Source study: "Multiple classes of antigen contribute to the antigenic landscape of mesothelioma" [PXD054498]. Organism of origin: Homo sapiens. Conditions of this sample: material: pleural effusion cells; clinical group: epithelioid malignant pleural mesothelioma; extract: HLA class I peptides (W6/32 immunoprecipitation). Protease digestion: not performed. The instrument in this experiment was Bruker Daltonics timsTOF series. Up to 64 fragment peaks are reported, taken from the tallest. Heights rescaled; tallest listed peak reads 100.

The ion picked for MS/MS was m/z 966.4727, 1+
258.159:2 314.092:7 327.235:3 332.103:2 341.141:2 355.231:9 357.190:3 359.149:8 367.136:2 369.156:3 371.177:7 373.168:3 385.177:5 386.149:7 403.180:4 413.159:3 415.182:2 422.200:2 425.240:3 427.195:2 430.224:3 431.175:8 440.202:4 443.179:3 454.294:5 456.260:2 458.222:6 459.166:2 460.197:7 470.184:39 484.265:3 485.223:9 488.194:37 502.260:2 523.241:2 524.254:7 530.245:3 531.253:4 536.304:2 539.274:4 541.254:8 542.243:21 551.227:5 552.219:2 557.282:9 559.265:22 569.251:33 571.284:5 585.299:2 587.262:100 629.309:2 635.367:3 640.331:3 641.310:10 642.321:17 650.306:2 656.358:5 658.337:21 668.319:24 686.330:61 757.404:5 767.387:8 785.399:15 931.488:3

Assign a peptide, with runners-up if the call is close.
  ESDVGVVVY, probability 99%

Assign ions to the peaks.
332.103 [b3+]; 355.231 [internal VGVV]; 359.149 [internal SDVG]; 403.180 [a4+]; 413.159 [b4-H2O+]; 431.175 [b4+]; 460.197 [a5+]; 470.184 [b5-H2O+]; 488.194 [b5+]; 536.304 [y5+]; 559.265 [a6+]; 569.251 [b6-H2O+]; 587.262 [b6+]; 635.367 [y6+]; 658.337 [a7+]; 668.319 [b7-H2O+]; 686.330 [b7+]; 757.404 [a8+]; 767.387 [b8-H2O+]; 785.399 [b8+]

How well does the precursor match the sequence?
Calculated m/z 966.4779 implies an error of -5.3 ppm.

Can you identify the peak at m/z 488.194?
That peak, m/z 488.194, is b5+: the first 5 residues (ESDVG), charge 1+.

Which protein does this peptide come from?
Probable ATP-dependent RNA helicase DDX60-like (DDX60L, Q5H9U9), residues 785 to 793.

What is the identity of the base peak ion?
m/z 587.262 corresponds to b6+, i.e. the first 6 residues (ESDVGV), charge 1+.